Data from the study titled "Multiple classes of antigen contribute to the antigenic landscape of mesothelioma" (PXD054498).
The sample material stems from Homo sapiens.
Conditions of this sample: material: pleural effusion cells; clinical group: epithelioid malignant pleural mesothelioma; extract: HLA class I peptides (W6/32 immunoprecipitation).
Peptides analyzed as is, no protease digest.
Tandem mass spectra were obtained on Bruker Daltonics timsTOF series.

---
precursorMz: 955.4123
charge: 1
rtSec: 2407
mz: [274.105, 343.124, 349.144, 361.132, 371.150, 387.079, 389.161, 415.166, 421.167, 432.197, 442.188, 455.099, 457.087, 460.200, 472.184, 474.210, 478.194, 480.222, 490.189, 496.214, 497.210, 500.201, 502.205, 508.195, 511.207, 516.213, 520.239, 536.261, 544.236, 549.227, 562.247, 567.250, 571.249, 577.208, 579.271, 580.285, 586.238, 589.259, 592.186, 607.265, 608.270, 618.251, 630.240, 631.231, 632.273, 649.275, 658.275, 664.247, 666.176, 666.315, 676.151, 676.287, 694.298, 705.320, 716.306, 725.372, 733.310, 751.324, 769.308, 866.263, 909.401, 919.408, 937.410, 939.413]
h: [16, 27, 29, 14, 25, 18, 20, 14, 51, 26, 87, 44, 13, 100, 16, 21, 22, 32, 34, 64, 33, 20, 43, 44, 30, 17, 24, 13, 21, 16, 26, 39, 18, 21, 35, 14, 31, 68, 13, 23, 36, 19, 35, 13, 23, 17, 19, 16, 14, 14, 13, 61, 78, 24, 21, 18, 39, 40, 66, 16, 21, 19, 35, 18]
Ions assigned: y3 = 349.144, y4 = 496.214, y5 = 567.250, y7 = 769.308, b4 = 389.161, b5 = 460.200, b6 = 607.265, b7 = 694.298, b8 = 751.324, b4-H2O = 371.150, b5-H2O = 442.188, b6-H2O = 589.259, b7-H2O = 676.287, b8-H2O = 733.310, a6 = 579.271, int(SDA) = 274.105, int(SDAF) = 421.167, y4 isotope = 497.210
Peptide: SVSDAFSGW
Estimated probability: 0.99
Competing matches: -
PTMs: none
Elemental formula: C43H58N10O15
Calculated monoisotopic mass: 954.4083 Da
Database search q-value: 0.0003
Taxon: Homo sapiens
Residues the ladder does not order: S1-V2, S3-D4